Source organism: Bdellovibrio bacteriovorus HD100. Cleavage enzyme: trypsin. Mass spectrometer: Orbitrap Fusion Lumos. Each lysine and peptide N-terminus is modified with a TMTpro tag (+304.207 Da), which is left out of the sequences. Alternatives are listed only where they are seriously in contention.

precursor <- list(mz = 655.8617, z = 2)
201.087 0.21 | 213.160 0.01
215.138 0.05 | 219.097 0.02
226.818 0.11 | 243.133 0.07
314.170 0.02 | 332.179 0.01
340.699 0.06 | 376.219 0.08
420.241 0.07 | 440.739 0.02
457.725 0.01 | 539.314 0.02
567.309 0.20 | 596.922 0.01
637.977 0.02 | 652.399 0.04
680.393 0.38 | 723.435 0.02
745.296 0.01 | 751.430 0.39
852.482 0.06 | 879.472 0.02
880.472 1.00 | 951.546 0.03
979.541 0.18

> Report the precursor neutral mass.
1309.709 Da, from (m/z − 1.00728) × 2.

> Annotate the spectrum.
y2 219.097, y3 332.179, b1 420.241, b2 567.309, b3 680.393, b4 751.430, b5 880.472, b6 979.541, y2-H2O 201.087, y3-H2O 314.170, a2 539.314, a3 652.399, a4 723.435, a5 852.482, a6 951.546, int VL 213.160, int LE-CO 215.138, int LE 243.133

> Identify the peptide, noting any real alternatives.
#1 DFLAEVLEA - 99%

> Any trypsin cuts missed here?
Missed cleavages: none.

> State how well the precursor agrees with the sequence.
Since the calculated m/z is 655.8618, the error works out to -0.1 ppm.